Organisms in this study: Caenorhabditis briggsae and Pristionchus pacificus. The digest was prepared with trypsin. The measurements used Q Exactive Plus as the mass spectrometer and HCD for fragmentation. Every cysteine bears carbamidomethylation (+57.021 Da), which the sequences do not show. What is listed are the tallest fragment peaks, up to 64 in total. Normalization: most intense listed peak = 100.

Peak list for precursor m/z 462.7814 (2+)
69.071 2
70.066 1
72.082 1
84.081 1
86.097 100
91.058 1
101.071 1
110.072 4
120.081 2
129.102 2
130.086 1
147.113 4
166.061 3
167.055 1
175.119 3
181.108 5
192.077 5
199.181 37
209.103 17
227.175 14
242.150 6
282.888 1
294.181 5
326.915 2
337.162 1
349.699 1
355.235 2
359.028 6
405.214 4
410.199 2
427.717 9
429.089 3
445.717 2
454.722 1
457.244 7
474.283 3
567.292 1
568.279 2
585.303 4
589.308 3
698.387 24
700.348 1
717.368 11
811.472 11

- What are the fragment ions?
  84.081 = imm(K-NH3) | 86.097 = imm(L/I) | 101.071 = imm(Q) | 120.081 = imm(F) | 129.102 = y1-H2O | 130.086 = y1-NH3 | 147.113 = y1 | 199.181 = a2 | 227.175 = b2 | 242.150 = internal-LQ | 294.181 = y2 | 349.699 = y5 2+ | 355.235 = internal-LLQ | 405.214 = internal-LQY | 457.244 = y3 | 567.292 = y4-H2O | 568.279 = y4-NH3 | 585.303 = y4 | 698.387 = y5 | 811.472 = y6

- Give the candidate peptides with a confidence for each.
  ILLQYFK
Est. probability: 0.99

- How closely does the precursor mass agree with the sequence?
  Taking 462.7813 as the calculated m/z, the error equals +0.2 ppm.

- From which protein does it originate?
  Atad-3 (WBGene00112230, A0A2A6B7N8, Pristionchus pacificus), residues 516 to 522.

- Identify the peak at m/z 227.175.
  The annotation at m/z 227.175 is b2, which stands for the first 2 residues (IL), charge 1+.

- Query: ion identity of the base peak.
  You are looking at imm(L/I) at m/z 86.097, which corresponds to the immonium ion of leucine or isoleucine.